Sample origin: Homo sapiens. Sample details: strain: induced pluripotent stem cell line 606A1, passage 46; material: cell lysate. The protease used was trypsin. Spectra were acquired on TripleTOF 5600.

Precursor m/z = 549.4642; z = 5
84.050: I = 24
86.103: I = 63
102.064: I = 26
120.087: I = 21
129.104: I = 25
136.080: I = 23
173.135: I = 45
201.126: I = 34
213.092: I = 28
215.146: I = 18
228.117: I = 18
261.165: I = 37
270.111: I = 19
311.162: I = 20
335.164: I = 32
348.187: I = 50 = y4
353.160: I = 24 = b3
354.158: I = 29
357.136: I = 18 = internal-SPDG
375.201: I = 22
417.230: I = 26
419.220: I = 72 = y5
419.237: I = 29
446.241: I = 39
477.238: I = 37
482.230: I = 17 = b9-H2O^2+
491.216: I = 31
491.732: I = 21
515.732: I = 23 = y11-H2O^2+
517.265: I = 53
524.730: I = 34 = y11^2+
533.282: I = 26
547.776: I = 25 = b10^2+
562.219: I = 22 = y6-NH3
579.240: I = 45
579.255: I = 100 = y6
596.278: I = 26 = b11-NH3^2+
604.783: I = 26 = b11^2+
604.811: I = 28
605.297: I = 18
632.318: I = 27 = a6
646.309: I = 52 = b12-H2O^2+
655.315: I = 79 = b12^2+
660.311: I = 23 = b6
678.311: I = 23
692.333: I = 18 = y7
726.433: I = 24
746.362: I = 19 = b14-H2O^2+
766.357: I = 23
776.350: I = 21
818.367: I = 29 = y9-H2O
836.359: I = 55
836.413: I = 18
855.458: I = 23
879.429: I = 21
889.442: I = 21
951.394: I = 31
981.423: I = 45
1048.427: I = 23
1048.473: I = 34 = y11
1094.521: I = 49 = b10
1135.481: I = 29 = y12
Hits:
- TNHIGHTGYLNTVTVSPDGSLC(+57.02)ASGGK (90%)
Mods: carbamidomethylation on C22
Calculated mass: 2742.3031 Da
Mass error: -6.7 ppm
Matched intensity: 41%
Organism: Homo sapiens
Residues whose order the peaks leave open: T1-H3, I4-H6, T7-L10, V13-V15, P17-S20, S24-K27